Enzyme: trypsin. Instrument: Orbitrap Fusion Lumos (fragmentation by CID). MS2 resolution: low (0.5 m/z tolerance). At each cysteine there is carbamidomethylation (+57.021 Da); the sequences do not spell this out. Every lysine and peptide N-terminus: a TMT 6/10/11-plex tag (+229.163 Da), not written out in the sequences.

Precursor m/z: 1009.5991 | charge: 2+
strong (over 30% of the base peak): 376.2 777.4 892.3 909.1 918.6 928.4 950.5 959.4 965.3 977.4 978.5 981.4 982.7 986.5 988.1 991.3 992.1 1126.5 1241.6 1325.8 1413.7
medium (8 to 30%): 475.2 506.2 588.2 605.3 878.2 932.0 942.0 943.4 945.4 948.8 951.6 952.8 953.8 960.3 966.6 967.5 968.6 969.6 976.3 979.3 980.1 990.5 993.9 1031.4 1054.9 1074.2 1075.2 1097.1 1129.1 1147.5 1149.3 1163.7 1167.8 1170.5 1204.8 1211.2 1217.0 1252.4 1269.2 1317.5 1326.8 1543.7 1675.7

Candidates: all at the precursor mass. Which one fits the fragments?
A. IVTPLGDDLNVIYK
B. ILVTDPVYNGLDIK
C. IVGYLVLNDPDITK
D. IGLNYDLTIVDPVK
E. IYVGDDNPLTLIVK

Answer E: IYVGDDNPLTLIVK. Matched b and y fragment ions: 4 for A, 3 for B, 5 for C, 4 for D and 14 for E.

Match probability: 99%
Interpreted peaks: b6 (892.3) | b5 (777.4) | y8 (1126.5) | y9 (1241.6) | y1 (376.2) | y11 (1413.7) | y3 (588.2) | b2 (506.2) | b12 (1543.7) | y13 (1675.7) | b10 (1317.5) | b3 (605.3) | y2 (475.2)